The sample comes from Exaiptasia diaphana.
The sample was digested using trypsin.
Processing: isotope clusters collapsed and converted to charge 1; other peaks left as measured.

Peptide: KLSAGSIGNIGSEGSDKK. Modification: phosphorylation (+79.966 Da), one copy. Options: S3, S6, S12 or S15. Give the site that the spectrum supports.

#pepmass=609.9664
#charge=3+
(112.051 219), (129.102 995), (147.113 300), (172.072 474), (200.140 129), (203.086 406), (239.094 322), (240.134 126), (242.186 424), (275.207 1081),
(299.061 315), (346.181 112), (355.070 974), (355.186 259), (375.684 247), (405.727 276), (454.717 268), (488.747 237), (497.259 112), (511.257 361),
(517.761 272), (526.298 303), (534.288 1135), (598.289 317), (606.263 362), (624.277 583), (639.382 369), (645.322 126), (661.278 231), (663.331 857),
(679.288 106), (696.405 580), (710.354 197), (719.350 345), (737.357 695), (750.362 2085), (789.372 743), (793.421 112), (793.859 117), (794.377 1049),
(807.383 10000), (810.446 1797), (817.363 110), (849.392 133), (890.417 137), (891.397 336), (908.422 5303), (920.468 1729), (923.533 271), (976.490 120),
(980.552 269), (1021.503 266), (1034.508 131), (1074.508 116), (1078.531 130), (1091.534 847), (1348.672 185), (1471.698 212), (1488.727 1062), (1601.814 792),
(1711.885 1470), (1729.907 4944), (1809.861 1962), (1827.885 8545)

The modification is assigned to S3: KLS[Phospho]AGSIGNIGSEGSDKK. The ions y15++ at 710.354 and y14 at 1348.672 fit S3 and not S6. There is a fit between y8 at 807.383, b9 at 908.422 and y9 at 920.468 and S3, and none between y8 at 807.383, b9 at 908.422 and y9 at 920.468 and S12. Judged by y8 at 807.383, b9 at 908.422 and y9 at 920.468, the fit is to S3 and not to S15.

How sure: 0.98
Identified fragments:
* 129.102 = y1-H2O
* 147.113 = y1
* 172.072 = int. GN
* 242.186 = b2
* 275.207 = y2
* 375.684 = y7++
* 405.727 = b9-H3PO4++
* 454.717 = b9++
* 511.257 = b10++
* 517.761 = y10++
* 526.298 = b6-H3PO4
* 534.288 = y5
* 606.263 = b6-H2O
* 624.277 = b6
* 639.382 = b7-H3PO4
* 645.322 = y6-H2O
* 663.331 = y6
* 696.405 = b8-H3PO4
* 710.354 = y15++
* 719.350 = b7-H2O
* 737.357 = b7
* 750.362 = y7
* 789.372 = y8-H2O
* 793.859 = y16++
* 794.377 = b8
* 807.383 = y8
* 810.446 = b9-H3PO4
* 890.417 = b9-H2O
* 891.397 = b9-NH3
* 908.422 = b9
* 920.468 = y9
* 923.533 = b10-H3PO4
* 980.552 = b11-H3PO4
* 1021.503 = b10
* 1034.508 = y10
* 1074.508 = y11-NH3
* 1078.531 = b11
* 1091.534 = y11
* 1348.672 = y14
* 1488.727 = y16-H3PO4
* 1601.814 = y17-H3PO4
* 1827.885 = p